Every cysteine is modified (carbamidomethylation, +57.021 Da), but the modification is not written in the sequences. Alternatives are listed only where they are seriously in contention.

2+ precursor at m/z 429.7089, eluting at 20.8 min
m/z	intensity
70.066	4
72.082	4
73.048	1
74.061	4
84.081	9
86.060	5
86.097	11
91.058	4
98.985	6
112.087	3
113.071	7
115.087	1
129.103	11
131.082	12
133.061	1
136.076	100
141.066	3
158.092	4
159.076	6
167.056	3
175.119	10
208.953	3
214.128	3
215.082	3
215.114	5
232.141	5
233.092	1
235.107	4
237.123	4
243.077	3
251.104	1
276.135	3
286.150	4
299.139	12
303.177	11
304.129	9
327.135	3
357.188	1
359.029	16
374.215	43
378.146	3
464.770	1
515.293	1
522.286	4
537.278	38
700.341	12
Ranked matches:
- GTYYAAGR - 0.99
Mods: none
Chemical formula: C38H55N11O12
Calculated mass: 857.4032 Da
Precursor mass error: +0.1 ppm
Intensity explained: 73%
Bond coverage: 6 of 7
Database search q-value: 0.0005
Protein: Uncharacterized protein (DPMN_176532, A0A9D4E9N2)
Protein's organism: Dreissena polymorpha
Neutral mass: 857.403 Da
Stretches of unproven order: G1-T2
Fragment matches:
70.066	4	none
72.082	4	none
73.048	1	none
74.061	4	imm(T)
84.081	9	none
86.060	5	none
86.097	11	none
91.058	4	none
98.985	6	none
112.087	3	imm(R-NH3)
113.071	7	none
115.087	1	none
129.103	11	none
131.082	12	a2
133.061	1	none
136.076	100	imm(Y)
141.066	3	b2-H2O
158.092	4	y1-NH3
159.076	6	b2
167.056	3	none
175.119	10	y1
208.953	3	none
214.128	3	y2-H2O
215.082	3	none
215.114	5	y2-NH3
232.141	5	y2
233.092	1	none
235.107	4	internal-YA
237.123	4	none
243.077	3	none
251.104	1	none
276.135	3	none
286.150	4	y3-NH3
299.139	12	internal-YY-CO
303.177	11	y3
304.129	9	b3-H2O
327.135	3	internal-YY
357.188	1	y4-NH3
359.029	16	none
374.215	43	y4
378.146	3	none
464.770	1	none
515.293	1	none
522.286	4	none
537.278	38	y5
700.341	12	y6

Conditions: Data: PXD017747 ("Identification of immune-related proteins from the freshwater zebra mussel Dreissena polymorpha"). Taxon: Dreissena polymorpha. Protein digestion was performed with trypsin. Acquisition was done on Q Exactive HF.